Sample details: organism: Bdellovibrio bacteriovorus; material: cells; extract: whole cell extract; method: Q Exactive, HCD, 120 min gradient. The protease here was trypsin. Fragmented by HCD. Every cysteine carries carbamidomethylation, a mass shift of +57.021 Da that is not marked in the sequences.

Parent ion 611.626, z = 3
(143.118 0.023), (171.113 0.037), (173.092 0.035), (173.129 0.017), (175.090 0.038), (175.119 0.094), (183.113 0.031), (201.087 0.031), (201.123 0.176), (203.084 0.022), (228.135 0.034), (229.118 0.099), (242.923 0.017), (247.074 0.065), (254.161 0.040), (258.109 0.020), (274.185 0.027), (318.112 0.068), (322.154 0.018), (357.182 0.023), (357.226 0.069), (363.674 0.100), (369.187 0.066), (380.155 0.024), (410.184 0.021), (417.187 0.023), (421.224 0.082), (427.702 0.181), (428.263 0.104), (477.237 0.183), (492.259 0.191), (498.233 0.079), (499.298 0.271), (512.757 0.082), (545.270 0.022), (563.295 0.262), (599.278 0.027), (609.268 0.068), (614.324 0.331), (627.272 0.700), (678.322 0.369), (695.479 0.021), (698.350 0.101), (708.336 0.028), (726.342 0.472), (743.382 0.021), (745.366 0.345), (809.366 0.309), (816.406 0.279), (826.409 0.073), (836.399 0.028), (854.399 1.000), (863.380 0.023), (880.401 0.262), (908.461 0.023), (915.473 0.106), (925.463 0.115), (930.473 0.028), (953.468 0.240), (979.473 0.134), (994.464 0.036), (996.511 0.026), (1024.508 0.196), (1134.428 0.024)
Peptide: RPDEEVQVAMDAAVM(ox)R - almost certain, 99%
Modifications: oxidation on M15
Elemental formula: C74H125N23O27S2
Monoisotopic mass: 1831.8557 Da
Neutral mass: 1831.856 Da
What each peak is: b7+ = 854.399, b5+ = 627.272, b6+ = 726.342, y6+ = 678.322, y7-CH4SO+ = 745.366, y6-CH4SO+ = 614.324, y7+ = 809.366, y8-CH4SO+ = 816.406, y5-CH4SO+ = 499.298, y5+ = 563.295, y8+ = 880.401, b8+ = 953.468, b9+ = 1024.508, y4+ = 492.259, b8++ = 477.237, b7++ = 427.702, EV-CO internal = 201.123, y9+ = 979.473, y9-CH4SO+ = 915.473, y4-CH4SO+ = 428.263, a6+ = 698.350, b6++ = 363.674, EV internal = 229.118, y1+ = 175.119, y3+ = 421.224, b9++ = 512.757, b4+ = 498.233, a7+ = 826.409, y3-CH4SO+ = 357.226, b5-H2O+ = 609.268, AMD internal = 318.112, b3+ = 369.187, MD internal = 247.074, b2+ = 254.161, AM-CO internal = 175.090, VA internal = 171.113, VQ internal = 228.135, b6-H2O+ = 708.336, a5+ = 599.278, a9+ = 996.511, VA-CO internal = 143.118, y8-NH3+ = 863.380, AM internal = 203.084, DAA internal = 258.109, y2+ = 322.154